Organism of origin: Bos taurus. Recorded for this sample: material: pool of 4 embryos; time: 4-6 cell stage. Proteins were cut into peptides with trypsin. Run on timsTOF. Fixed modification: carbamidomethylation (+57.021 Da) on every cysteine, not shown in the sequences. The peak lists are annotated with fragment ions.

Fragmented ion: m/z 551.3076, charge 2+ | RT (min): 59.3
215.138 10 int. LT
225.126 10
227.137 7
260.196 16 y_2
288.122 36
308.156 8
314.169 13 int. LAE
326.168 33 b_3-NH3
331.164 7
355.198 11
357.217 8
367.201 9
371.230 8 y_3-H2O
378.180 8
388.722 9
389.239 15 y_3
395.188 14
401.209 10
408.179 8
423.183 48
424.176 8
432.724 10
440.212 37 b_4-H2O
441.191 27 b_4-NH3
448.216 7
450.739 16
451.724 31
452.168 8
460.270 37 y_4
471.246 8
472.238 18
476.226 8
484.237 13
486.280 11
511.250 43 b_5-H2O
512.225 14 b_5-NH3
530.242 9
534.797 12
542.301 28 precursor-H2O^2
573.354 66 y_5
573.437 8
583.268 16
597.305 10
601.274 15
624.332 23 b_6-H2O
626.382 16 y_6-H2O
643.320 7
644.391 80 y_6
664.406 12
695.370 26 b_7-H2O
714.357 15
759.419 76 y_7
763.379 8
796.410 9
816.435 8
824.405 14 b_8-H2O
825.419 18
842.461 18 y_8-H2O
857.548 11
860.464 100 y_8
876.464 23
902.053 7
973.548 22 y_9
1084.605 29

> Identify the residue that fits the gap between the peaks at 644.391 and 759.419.
A gap of 115.028 fits aspartate (D), residue mass 115.027.

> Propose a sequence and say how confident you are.
QLTDALAELK
Match confidence: secure, 99%
Runners-up: none found

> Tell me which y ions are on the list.
y2, y3, y4, y5, y6, y7, y8 and y9.

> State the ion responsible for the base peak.
The signal at m/z 860.464 corresponds to y_8, namely the last 8 residues (TDALAELK), charge 1+.

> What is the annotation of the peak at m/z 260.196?
Ion: y_2. m/z: 260.196. Corresponds to the last 2 residues (LK), charge 1+.